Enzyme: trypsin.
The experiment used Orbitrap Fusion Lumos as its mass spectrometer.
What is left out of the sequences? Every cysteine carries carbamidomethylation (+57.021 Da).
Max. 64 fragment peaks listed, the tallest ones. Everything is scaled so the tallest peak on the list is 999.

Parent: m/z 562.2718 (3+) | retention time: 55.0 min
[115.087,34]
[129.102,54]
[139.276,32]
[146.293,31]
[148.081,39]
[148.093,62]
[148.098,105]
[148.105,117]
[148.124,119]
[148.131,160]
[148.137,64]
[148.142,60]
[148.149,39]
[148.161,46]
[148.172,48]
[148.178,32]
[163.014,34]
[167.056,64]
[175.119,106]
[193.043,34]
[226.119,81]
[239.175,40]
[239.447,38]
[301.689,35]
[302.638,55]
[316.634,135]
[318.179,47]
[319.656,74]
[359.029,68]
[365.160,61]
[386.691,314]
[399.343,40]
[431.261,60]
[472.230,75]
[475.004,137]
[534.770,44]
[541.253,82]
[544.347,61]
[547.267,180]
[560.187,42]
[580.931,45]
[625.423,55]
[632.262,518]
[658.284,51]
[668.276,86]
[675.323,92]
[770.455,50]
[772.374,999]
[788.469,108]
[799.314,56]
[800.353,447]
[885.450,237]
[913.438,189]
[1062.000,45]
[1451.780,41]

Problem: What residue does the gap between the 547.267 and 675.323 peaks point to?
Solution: The two peaks differ by 128.056; this matches glutamine (Q), residue mass 128.059.

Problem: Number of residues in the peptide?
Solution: 13 residues long.

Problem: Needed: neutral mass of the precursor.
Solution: By the relation M = (m/z − 1.00728) × 3, M is 1683.794 Da.

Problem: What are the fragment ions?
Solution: 175.119 is y1 +R, 547.267 is y4 +GWE, 675.323 is y5 +Q, 772.374 is y6 +P, 386.691 is y6^2, 885.450 is y7 +L, 472.230 is b3 +RWE, 632.262 is b4 +C, 316.634 is b4^2, 365.160 is b5^2 +P, 800.353 is b6 +A, 913.438 is b7 +L, 226.119 is PQ internal

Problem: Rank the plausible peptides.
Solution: RWECPALPQGWER
Confidence: near certain, 99%

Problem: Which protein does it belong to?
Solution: Methyl-CpG-binding domain protein 3 (MBD3, O95983), residues 5 to 17.

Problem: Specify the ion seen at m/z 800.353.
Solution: You are looking at b6 at m/z 800.353, which corresponds to the first 6 residues (RWECPA), charge 1+.

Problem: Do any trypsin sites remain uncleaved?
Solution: 1, namely after R1.

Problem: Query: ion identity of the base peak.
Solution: Assignment for m/z 772.374: y6, i.e. the last 6 residues (PQGWER), charge 1+.